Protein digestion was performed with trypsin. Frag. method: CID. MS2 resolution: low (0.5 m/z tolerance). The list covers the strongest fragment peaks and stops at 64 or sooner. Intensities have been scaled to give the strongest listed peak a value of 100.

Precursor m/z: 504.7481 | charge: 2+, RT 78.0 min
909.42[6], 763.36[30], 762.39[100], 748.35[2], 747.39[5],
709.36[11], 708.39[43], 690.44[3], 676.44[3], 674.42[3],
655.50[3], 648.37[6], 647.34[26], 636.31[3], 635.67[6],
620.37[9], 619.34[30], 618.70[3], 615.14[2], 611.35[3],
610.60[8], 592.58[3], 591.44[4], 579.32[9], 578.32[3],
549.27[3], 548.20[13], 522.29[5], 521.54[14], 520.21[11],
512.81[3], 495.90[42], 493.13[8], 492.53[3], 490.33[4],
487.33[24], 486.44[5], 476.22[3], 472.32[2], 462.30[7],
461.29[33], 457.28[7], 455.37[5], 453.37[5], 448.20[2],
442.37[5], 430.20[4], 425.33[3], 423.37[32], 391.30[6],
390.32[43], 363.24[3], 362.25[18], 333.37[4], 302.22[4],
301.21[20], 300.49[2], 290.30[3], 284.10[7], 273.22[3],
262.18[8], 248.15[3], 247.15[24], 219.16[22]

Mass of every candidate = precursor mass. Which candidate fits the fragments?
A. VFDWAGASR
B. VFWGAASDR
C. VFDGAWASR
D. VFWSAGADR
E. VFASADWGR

A
A count of matched b and y ions gives 14 for A, 7 for B, 11 for C, 8 for D and 7 for E.

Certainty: high
Peaks accounted for: y2 (262.18); y4 (390.32); y5 (461.29); y6 (647.34); y7 (762.39); y8 (909.42); b2 (247.15); b3 (362.25); b4 (548.20); b5 (619.34); b6 (676.44); b7 (747.39); a2 (219.16); prec-H2O^2 (495.90); b3 M+1 (363.24); y4 M+1 (391.30); y5 M+1 (462.30); b4 M+1 (549.27); b5 M+1 (620.37); b7 M+1 (748.35); y7 M+1 (763.36)